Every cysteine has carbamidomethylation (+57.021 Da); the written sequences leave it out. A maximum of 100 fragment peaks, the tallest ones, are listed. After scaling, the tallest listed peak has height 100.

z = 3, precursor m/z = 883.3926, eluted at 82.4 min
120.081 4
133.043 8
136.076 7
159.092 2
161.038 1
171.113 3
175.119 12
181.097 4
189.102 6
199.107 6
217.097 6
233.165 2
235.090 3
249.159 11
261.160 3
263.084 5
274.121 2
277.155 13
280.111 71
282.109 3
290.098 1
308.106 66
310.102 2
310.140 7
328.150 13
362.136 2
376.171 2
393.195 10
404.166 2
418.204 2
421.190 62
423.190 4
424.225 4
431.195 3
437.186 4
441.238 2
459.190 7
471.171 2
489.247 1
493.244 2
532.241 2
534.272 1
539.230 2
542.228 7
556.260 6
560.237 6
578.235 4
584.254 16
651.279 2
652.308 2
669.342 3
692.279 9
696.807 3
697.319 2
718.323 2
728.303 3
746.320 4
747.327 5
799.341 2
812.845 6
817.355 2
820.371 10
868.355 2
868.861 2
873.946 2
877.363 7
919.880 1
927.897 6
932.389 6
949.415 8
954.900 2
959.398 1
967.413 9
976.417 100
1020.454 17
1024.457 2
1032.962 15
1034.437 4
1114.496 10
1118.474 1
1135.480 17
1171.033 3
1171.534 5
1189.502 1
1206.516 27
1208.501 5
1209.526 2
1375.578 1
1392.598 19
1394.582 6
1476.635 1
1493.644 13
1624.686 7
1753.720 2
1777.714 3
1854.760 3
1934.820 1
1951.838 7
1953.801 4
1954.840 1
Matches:
1. CFIYIPTEMTWADAEKNCQDR	99%
PTMs: only the fixed ones
Calculated monoisotopic mass: 2647.1505 Da
Share of listed intensity explained: 85%
Precursor neutral mass: 2647.156 Da
Stretches of unproven order: C1-F2, Q19-D20
Fragment matches: 120.081 is F immonium; 133.043 is a1; 136.076 is Y immonium; 159.092 is W immonium; 171.113 is internal PT-28; 175.119 is y1; 181.097 is internal PT-18; 199.107 is internal PT; 233.165 is internal FI-28; 249.159 is internal IY-28; 261.160 is internal FI; 277.155 is internal IY; 280.111 is a2; 290.098 is b2-18; 308.106 is b2; 310.140 is internal PTE-18; 328.150 is internal PTE; 362.136 is internal TEM; 393.195 is a3; 418.204 is y3; 421.190 is b3; 424.225 is internal FIY; 441.238 is internal IPTE; 459.190 is internal PTEM; 556.260 is a4; 560.237 is internal PTEMT; 578.235 is y4; 584.254 is b4; 692.279 is y5; 696.807 is y11^2; 746.320 is internal PTEMTW; 747.327 is y12^2; 812.845 is y13^2; 820.371 is y6; 868.355 is y14-18^2; 868.861 is y14-17^2; 877.363 is y14^2; 927.897 is y15^2; 932.389 is y7-17; 949.415 is y7; 967.413 is y16-18^2; 976.417 is y16^2; 1020.454 is y8; 1032.962 is y17^2; 1114.496 is y18^2; 1135.480 is y9; 1171.033 is y19^2; 1171.534 is y19^2 isotope; 1206.516 is y10; 1375.578 is y11-17; 1392.598 is y11; 1493.644 is y12; 1624.686 is y13; 1753.720 is y14; 1854.760 is y15; 1951.838 is y16

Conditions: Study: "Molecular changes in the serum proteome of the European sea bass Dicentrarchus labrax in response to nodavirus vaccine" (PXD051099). The sample was taken from Dicentrarchus labrax. Serum proteins run briefly into SDS-PAGE, excised as a single band, trypsin digested; peptides separated by reverse-phase nanoLC (Vanquish Neo) and analysed label-free on an Orbitrap Exploris 480. Recorded for this sample: material: blood serum. Enzyme: trypsin. Tandem mass spectra were obtained on Orbitrap Exploris 480.